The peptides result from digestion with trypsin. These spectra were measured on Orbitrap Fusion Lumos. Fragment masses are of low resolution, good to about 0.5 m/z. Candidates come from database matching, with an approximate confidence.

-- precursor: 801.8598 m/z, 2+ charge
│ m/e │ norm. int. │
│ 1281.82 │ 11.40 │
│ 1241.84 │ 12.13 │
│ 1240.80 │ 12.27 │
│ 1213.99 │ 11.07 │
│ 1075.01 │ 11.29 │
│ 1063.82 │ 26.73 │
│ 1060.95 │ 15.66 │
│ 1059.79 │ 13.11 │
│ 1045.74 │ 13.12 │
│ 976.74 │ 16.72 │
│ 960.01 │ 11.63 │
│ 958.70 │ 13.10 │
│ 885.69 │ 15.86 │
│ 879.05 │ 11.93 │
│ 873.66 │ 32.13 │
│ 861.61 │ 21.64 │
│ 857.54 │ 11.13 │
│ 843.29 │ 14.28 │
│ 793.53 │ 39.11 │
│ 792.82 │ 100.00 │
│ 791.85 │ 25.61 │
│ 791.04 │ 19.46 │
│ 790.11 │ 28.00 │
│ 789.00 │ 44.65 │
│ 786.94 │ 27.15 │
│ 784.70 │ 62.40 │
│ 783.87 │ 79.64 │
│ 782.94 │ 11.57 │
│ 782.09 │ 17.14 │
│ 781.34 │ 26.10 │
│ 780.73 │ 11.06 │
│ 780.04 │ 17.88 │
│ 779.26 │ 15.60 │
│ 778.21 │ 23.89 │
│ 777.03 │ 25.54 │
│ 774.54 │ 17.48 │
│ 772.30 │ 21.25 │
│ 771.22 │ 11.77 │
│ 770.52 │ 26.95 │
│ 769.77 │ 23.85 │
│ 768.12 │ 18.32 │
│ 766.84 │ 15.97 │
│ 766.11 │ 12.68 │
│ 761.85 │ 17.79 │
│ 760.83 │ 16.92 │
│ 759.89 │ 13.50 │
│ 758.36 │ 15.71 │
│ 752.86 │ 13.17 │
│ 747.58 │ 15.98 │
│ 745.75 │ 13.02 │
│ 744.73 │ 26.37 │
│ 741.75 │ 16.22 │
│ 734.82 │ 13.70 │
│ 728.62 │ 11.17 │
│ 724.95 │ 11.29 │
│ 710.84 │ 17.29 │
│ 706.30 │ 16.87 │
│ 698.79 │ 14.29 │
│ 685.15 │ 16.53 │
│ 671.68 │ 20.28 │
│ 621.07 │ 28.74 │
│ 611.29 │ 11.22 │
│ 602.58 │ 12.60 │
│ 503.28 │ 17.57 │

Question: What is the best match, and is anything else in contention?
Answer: FSSAM(ox)SDSGDVSLAGR
Probability correct: 0.99

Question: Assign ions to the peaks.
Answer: 503.28 [y5] | 602.58 [y6] | 685.15 [y14++] | 728.62 [y15++] | 774.54 [y8] | 792.82 [precursor-H2O++] | 861.61 [y9] | 976.74 [y10] | 1063.82 [y11] | 1281.82 [y13]